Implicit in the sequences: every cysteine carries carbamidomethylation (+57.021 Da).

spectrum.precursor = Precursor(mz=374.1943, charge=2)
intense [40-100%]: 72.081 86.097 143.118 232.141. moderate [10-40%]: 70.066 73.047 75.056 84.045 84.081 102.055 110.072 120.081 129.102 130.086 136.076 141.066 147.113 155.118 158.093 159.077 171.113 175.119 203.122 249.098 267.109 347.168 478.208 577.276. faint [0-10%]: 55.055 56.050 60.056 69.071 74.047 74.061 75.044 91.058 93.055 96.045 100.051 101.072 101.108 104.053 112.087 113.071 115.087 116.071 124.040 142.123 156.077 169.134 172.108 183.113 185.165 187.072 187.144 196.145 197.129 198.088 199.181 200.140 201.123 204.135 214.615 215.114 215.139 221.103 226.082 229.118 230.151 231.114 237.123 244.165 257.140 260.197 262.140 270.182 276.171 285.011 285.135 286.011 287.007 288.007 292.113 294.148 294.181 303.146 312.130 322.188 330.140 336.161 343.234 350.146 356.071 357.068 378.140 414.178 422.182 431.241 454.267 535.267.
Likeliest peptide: GIVMDGR
Posterior probability: 0.95
Modified residues: none; Precursor error: -0.6 ppm; Matched intensity: 42%; Backbone bonds with an ion: 5 of 6; Protein match: Cytidylate kinase (cmk, P63805); Position in protein: 120-126
Ion assignments:
72.08: imm V
86.10: imm L/I
104.05: imm M
112.09: imm R-NH3
143.12: a2
158.09: y1-NH3
171.11: b2
175.12: y1
203.12: internal VM-CO
215.11: y2-NH3
231.11: internal VM
232.14: y2
270.18: b3
330.14: y3-NH3
347.17: y3
478.21: y4
577.28: y5

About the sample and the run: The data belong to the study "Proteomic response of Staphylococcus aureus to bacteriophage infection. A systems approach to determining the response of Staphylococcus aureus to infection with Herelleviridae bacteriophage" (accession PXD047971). The sample was taken from Staphylococcus aureus. Cells were lysed with lysostaphin and deoxycholate, reduced with TCEP, alkylated with chloroacetamide, precipitated with chloroform-methanol, digested with trypsin and desalted on C18. Analysis was by nanoLC reversed-phase C18 on a Q Exactive HF-X with nano-ESI. Sample details: strain: SA191REV (sequence type 239); material: cells; medium: LB. The digestion used trypsin.